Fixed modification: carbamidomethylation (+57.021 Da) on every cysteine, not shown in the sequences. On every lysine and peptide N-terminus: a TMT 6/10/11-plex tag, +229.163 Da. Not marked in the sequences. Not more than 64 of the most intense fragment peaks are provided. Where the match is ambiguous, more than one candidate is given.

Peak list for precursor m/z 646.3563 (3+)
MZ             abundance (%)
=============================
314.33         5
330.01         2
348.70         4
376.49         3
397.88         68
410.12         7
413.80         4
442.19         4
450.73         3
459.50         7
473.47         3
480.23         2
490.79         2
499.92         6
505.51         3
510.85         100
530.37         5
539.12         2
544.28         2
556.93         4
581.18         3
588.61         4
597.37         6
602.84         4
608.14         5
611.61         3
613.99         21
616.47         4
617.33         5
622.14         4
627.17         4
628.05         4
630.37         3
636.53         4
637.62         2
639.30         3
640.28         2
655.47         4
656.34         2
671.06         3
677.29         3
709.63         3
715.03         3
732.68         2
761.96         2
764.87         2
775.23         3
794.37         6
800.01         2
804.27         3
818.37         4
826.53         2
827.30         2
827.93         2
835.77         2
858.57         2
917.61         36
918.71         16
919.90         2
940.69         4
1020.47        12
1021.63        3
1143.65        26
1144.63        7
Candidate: LALQYVPEPS[+79.9663]PGK
P(correct): 99%
Modified residues: phosphorylation on S10; Elemental formula: C81[13C]8H144N17[15N]2O26P; Precursor error: -0.3 ppm; Share of listed intensity explained: 64%; Bonds covered: 4 of 12; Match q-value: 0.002; Protein match: Synaptotagmin-like protein 2 (Sytl2, Q99N50); Residues: 790-802; Protein's organism: Mus musculus; Precursor neutral mass: 1936.047 Da; Residues the ladder does not order: L1-Q4, Y5-V6, P7-E8, P9-S10, P11-K13
Peak identities:
397.88 y5^2+
510.85 y7^2+
530.37 y3
613.99 precursor-H3PO4^3+
655.47 b4
794.37 y5
917.61 b6
918.71 b6 13C
1020.47 y7
1143.65 b8
1144.63 b8 13C

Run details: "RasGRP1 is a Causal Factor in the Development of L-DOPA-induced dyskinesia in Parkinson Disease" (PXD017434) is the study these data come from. The sample was taken from Mus musculus. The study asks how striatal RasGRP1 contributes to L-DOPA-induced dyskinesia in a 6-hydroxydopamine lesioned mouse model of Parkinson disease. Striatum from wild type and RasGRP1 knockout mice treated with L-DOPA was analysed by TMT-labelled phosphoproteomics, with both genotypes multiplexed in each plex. Sample details: material: striatum; treatment: L-DOPA; extract: phosphopeptide enrichment (Fe-NTA). Proteins were digested with trypsin. Acquisition: CID on Orbitrap Fusion. Fragments were measured at unit resolution, so match them within 0.5 m/z.